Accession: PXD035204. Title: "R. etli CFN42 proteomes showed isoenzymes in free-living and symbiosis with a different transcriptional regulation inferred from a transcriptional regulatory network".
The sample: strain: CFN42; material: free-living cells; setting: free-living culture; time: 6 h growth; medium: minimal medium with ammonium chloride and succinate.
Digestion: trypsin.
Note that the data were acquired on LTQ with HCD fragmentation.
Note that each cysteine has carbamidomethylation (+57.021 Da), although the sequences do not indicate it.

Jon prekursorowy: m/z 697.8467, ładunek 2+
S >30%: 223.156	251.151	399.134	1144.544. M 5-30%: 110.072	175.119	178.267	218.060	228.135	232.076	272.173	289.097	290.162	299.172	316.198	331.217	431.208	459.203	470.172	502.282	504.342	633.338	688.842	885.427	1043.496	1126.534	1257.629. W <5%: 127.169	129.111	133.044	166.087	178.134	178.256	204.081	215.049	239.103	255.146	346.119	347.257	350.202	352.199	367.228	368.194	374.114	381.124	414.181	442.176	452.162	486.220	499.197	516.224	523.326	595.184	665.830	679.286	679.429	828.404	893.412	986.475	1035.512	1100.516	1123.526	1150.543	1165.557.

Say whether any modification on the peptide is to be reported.
No modifications to list.

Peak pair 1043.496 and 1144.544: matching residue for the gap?
Between the peaks lies a gap of 101.048, matching threonine (T), for which the residue mass is 101.048.

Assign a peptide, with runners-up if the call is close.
{"HITGTGPNDMVPR": 0.99}

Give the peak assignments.
1144.544 y11, 223.156 a2, 251.151 b2, 1043.496 y10, 110.072 H immonium, 1257.629 y12, 502.282 y4, 175.119 y1, 885.427 y8, 1126.534 y11-H2O, 688.842 precursor-H2O++, 272.173 y2, 986.475 y9, 828.404 y7, 352.199 b3, 1123.526 b11, 893.412 b9, 255.146 y2-NH3